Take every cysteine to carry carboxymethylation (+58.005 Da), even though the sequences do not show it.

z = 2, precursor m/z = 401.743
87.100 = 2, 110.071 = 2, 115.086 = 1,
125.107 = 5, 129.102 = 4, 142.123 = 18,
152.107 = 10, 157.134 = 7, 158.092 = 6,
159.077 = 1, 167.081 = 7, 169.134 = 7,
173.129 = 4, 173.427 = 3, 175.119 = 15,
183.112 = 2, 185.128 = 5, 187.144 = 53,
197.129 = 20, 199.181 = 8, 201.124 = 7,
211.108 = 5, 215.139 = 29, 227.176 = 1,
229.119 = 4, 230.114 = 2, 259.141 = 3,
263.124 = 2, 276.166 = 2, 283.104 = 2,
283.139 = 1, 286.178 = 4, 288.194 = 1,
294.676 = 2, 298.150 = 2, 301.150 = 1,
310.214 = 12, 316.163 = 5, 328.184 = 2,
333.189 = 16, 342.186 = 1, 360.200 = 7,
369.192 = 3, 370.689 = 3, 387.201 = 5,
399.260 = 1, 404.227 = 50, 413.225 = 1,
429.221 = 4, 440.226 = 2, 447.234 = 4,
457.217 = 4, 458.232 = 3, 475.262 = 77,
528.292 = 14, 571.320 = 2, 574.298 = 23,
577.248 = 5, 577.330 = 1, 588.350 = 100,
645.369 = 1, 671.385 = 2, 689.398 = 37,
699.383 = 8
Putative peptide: LTLAAGTR
P(correct): 0.99
Could also be: none in contention
Theoretical neutral mass: 801.4709 Da; Share of listed intensity explained: 71%; Bonds covered: 7 of 7; Neutral mass: 801.471 Da
Peak identities: 175.119 [y(1)]; 276.166 [y(2)]; 333.189 [y(3)]; 404.227 [y(4)]; 475.262 [y(5)]; 588.350 [y(6)]; 294.676 [y(6)++]; 689.398 [y(7)]; 215.139 [b(2)]; 399.260 [b(4)]; 158.092 [y(1)-NH3]; 259.141 [y(2)-NH3]; 316.163 [y(3)-NH3]; 387.201 [y(4)-NH3]; 458.232 [y(5)-NH3]; 571.320 [y(6)-NH3]; 671.385 [y(7)-H2O]; 197.129 [b(2)-H2O]; 310.214 [b(3)-H2O]; 187.144 [a(2)]; 157.134 [int. LA-CO]; 159.077 [int. GT]; 185.128 [int. LA]; 230.114 [int. AGT]; 286.178 [int. TLA]; 301.150 [int. AAGT]

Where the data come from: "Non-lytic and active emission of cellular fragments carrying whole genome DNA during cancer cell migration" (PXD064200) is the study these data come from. Species: Mus musculus. Proteins were digested with trypsin. Instrument | Orbitrap Fusion.